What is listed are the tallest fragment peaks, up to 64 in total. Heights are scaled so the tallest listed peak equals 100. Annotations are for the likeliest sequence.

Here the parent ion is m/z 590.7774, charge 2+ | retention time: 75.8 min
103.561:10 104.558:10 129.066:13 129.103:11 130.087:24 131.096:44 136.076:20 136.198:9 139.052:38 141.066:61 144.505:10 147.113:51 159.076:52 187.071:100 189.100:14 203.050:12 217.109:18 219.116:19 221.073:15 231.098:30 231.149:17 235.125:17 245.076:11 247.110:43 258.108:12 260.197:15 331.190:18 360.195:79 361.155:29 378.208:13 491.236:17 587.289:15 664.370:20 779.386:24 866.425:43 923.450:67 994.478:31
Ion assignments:
129.066 internal AG
129.103 y1-H2O+
130.087 y1-NH3+
147.113 y1+
159.076 a2+
187.071 b2+
245.076 internal DE
258.108 b3+
260.197 y2+
664.370 y5+
779.386 y6+
866.425 y7+
923.450 y8+
994.478 y9+
Proposed peptide: ADAGSDEQFIK
Estimated probability: 99%
Molecular formula: C50H77N13O20
Bonds covered: 7 of 10
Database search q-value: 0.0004
From protein: NAD-dependent epimerase/dehydratase domain-containing protein (LOC112290929, A0A7I4AQC6)
Protein's organism: Physcomitrium patens
Residues the ladder does not order: A1-D2, E7-F9

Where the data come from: Sample origin: Physcomitrium patens. The sample: material: protonema; treatment: low light; mixed genotypes: wild type background (plastid roGFP2 sensor line) and gr1 knockout. Digestion enzyme: trypsin. Instrument: Q Exactive (fragmentation by HCD).